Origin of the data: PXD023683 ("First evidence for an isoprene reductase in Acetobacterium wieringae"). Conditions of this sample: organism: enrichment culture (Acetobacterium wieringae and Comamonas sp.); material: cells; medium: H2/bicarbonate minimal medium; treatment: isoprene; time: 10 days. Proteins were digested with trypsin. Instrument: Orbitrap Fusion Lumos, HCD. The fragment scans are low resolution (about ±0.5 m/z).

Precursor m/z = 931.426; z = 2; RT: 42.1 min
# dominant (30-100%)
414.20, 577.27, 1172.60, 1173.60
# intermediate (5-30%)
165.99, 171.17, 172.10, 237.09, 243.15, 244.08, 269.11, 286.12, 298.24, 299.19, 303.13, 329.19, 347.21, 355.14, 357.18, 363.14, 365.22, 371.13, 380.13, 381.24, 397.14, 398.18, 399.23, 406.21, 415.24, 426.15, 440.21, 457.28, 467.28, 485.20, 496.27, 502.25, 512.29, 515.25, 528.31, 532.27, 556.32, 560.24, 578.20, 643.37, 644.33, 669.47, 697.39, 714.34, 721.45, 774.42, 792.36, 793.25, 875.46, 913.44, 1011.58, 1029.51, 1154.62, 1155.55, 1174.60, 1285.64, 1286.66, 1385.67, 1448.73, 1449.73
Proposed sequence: (carb)-QNQYIPAETMFDSFK 0.90
PTMs: carbamylation on the N-terminus
Calculated mass: 1860.8353 Da
Matched intensity: 55%
Cleavages seen: 10 of 14
Order taken from the database: P6-E8, S13-K15
Peak labels: 1172.60 (y10); 1173.60 (y10 isotope); 577.27 (b4); 414.20 (b3); 1285.64 (y11); 397.14 (b3-NH3); 172.10 (b1); 643.37 (y5); 1286.66 (y11 isotope); 560.24 (b4-NH3); 578.20 (b4 isotope); 875.46 (y7); 381.24 (y3); 269.11 (b2-NH3); 1448.73 (y12); 774.42 (y6); 644.33 (y5 isotope); 286.12 (b2); 363.14 (y3-H2O); 1449.73 (y12 isotope); 496.27 (y4); 415.24 (b3 isotope); 1154.62 (y10-H2O)